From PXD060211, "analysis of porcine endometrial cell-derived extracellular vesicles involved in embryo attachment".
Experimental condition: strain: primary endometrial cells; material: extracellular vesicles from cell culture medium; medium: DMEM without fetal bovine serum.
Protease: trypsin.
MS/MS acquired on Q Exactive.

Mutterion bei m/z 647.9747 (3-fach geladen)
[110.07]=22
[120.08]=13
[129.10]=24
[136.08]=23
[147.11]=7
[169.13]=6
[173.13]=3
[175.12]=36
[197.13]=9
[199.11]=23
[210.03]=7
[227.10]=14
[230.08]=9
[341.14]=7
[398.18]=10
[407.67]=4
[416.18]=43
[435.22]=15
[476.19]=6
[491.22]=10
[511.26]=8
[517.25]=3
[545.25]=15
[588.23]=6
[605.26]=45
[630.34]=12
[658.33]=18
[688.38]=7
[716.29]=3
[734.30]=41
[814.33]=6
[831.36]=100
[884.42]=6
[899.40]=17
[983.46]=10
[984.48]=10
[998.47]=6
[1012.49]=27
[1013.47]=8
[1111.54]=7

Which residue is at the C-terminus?
Arginine, R.

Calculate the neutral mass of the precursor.
The expression (m/z − 1.00728) × 3 evaluates to 1940.902 Da.

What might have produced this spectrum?
IPYHFPEAGVPENSNDR, 0.99

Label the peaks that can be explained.
m/z 175.12: y_1 +R
m/z 491.22: y_4 +SND
m/z 605.26: y_5 +N
m/z 734.30: y_6 +E
m/z 831.36: y_7 +P
m/z 416.18: y_7²⁺
m/z 511.26: b_4
m/z 658.33: b_5 +F
m/z 884.42: b_7 +PE
m/z 1012.49: b_9 +AG
m/z 588.23: y_5-NH3
m/z 716.29: y_6-H2O
m/z 814.33: y_7-NH3
m/z 407.67: y_7-NH3²⁺
m/z 630.34: a_5
m/z 169.13: VP-CO internal
m/z 197.13: VP internal
m/z 199.11: PE-CO internal
m/z 227.10: PE internal
m/z 341.14: PEN internal
m/z 398.18: PYH internal
m/z 545.25: PYHF internal
m/z 110.07: immonium H
m/z 120.08: immonium F
m/z 136.08: immonium Y